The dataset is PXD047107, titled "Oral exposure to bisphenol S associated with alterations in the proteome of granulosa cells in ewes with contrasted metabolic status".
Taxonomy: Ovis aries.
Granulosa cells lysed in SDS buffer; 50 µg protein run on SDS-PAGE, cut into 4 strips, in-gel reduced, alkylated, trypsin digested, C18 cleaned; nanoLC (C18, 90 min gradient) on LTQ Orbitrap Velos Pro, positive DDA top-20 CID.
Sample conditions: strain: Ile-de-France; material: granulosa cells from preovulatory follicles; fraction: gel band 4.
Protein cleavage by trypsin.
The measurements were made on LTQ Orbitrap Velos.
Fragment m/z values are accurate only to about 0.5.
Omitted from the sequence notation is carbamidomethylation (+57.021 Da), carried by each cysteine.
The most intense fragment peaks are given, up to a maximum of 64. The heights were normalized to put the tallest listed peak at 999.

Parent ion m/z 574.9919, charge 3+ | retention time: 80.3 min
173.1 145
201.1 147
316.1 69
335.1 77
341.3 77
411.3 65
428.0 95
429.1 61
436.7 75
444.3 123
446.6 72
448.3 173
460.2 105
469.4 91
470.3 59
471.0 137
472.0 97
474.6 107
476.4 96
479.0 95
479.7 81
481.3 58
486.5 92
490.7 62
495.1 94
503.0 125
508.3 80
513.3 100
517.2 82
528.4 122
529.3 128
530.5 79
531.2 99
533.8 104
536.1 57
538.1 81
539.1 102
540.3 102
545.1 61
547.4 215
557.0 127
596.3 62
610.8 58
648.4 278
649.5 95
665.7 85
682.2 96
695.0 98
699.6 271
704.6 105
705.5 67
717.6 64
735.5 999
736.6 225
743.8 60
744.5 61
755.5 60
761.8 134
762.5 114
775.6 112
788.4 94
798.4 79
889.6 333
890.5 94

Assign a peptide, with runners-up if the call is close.
SLDKFLANVSTVLTSK
Conf.: almost certain

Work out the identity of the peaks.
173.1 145 none
201.1 147 b2
316.1 69 b3
335.1 77 y3
341.3 77 none
411.3 65 none
428.0 95 none
429.1 61 none
436.7 75 none
444.3 123 b4
446.6 72 none
448.3 173 y4
460.2 105 none
469.4 91 none
470.3 59 none
471.0 137 none
472.0 97 none
474.6 107 none
476.4 96 none
479.0 95 none
479.7 81 none
481.3 58 none
486.5 92 none
490.7 62 none
495.1 94 b9++
503.0 125 none
508.3 80 none
513.3 100 none
517.2 82 none
528.4 122 none
529.3 128 y5-H2O or b10-H2O++
530.5 79 none
531.2 99 none
533.8 104 none
536.1 57 none
538.1 81 none
539.1 102 none
540.3 102 none
545.1 61 none
547.4 215 y5
557.0 127 none
596.3 62 none
610.8 58 none
648.4 278 y6
649.5 95 y6 M+1
665.7 85 none
682.2 96 none
695.0 98 b13++
699.6 271 none
704.6 105 y13++ or b6
705.5 67 none
717.6 64 y7-H2O
735.5 999 y7
736.6 225 y7 M+1
743.8 60 none
744.5 61 none
755.5 60 none
761.8 134 y14++
762.5 114 none
775.6 112 b7
788.4 94 none
798.4 79 none
889.6 333 b8
890.5 94 b8 M+1

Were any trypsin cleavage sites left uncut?
1 skipped, after K4.

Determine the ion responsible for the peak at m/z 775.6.
m/z 775.6 is due to b7, that is, the first 7 residues (SLDKFLA), charge 1+.

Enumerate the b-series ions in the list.
b2, b3, b4, b7, b8, b9 and b13.